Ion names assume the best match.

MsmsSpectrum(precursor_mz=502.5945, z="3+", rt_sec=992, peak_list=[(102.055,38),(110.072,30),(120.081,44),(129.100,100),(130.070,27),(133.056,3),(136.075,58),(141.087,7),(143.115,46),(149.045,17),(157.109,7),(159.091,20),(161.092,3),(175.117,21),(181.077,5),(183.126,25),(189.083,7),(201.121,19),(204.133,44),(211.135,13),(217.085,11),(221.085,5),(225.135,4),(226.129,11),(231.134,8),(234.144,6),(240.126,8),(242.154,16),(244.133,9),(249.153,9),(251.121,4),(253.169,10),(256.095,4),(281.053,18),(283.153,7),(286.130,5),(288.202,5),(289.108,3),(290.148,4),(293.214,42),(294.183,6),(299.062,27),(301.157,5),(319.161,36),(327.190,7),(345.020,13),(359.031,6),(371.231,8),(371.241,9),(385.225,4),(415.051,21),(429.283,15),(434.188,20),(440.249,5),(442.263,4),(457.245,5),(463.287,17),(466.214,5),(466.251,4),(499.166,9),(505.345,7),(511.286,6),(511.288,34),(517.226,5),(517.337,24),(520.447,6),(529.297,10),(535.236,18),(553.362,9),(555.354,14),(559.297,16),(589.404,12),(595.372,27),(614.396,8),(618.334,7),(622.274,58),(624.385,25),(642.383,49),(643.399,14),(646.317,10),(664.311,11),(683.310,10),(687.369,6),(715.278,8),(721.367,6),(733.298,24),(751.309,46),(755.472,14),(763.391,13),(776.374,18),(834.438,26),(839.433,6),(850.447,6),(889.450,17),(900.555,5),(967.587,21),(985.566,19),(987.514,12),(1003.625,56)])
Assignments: 204.133 [y2+], 319.161 [y3+], 434.188 [y4+], 535.236 [y5+], 622.274 [y6+], 751.309 [y7+], 371.231 [b3+], 555.354 [b5+], 642.383 [b6+], 755.472 [b7+], 517.226 [y5-H2O+], 733.298 [y7-H2O+], 234.144 [b4-NH3++], 102.055 [imm E]
Candidate peptides:
- KELIASIESTDN(deam)GK, probability 99%
PTMs: deamidation on N12
Molecular formula: C63H108N16O26
Calculated monoisotopic mass: 1504.7621 Da
Mass error: -0.3 ppm
Intensity explained: 23%
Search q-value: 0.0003
Stretches of unproven order: K1-L3, I4-A5, G13-K14

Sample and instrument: Proteolysis was carried out with trypsin.